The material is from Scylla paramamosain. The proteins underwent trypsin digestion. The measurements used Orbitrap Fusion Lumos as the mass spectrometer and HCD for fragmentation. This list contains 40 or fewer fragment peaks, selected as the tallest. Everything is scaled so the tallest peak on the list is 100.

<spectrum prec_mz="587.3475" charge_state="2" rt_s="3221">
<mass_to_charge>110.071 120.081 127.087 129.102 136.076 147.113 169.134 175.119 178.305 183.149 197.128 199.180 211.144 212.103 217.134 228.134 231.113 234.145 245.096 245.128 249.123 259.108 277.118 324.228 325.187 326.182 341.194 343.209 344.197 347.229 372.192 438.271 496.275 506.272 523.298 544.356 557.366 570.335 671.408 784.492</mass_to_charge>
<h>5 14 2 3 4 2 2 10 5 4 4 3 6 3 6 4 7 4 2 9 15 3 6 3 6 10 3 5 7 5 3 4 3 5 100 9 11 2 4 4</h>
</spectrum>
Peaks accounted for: a2 at 249.123; imm(F) at 120.081; y5 at 557.366; internal LNP at 325.187; b2 at 277.118; y3 at 347.229; y6 at 671.408; y2 at 234.145; y7 at 784.492; internal ILNP at 438.271; y1-H2O at 129.102; internal PLL at 324.228; b2-H2O at 259.108; b3-H2O at 372.192; y1 at 147.113
Shortlist: {"EFILNPLLSK": 0.99}
Intensity explained: 28%
Bonds covered: 7 of 9
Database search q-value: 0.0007
Source protein: Oligomycin sensitivity conferral protein (O3P69_018607, A0AAW0T5F9)
Location: 71-80
Precursor neutral mass: 1172.680 Da
Stretches of unproven order: E1-F2, P6-L7